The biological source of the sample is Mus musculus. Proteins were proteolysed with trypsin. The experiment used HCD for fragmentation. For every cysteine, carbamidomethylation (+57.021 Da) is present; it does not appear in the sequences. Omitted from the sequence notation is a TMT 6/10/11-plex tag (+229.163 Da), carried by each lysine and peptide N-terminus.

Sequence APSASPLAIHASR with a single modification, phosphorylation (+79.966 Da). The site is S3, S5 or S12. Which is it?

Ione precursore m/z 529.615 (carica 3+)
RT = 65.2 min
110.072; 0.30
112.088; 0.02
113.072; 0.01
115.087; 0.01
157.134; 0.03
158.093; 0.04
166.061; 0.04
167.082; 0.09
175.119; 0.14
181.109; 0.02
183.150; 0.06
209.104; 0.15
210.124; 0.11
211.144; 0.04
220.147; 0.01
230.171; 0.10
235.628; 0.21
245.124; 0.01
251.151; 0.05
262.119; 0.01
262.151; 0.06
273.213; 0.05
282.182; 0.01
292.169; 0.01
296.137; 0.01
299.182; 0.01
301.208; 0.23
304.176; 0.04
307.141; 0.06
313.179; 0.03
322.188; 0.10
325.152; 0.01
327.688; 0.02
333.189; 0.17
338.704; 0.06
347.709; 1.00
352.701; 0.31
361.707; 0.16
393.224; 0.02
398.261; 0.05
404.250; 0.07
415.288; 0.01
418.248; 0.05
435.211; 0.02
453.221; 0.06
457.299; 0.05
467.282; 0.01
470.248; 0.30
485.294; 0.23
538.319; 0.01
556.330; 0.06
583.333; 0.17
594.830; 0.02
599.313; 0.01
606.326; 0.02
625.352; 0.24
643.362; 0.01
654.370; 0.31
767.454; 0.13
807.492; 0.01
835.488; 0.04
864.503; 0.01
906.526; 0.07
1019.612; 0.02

b3+ at 485.294 and b4+ at 556.330 will fit S5 but will not fit S3. The signal assigned to y4++ at 235.628, y4+ at 470.248 and y6+ at 654.370 is compatible with S5 and not with S12. The location is S5: APSAS[Phospho]PLAIHASR.

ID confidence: high, 99%
Matched peaks: H immonium 110.07; R-NH3 immonium 112.09; y1-NH3+ 158.09; y1+ 175.12; HA-CO internal 181.11; PL-CO internal 183.15; HA internal 209.10; PL internal 211.14; intact tag 230.17; y4++ 235.63; y2-NH3+ 245.12; IH internal 251.15; y2+ 262.15; a1+ 273.21; PLA internal 282.18; y5++ 292.17; HAS internal 296.14; b1+ 301.21; AIH internal 322.19; y6++ 327.69; y3+ 333.19; AIHA internal 393.22; b2+ 398.26; y4-NH3+ 453.22; a3+ 457.30; b3-H2O+ 467.28; y4+ 470.25; b3+ 485.29; b4-H2O+ 538.32; b4+ 556.33; y5+ 583.33; y12-H3PO4++ 594.83; b5-H3PO4+ 625.35; y6+ 654.37; y7+ 767.45; b7-H3PO4+ 835.49; y8+ 864.50; b8-H3PO4+ 906.53; b9-H3PO4+ 1019.61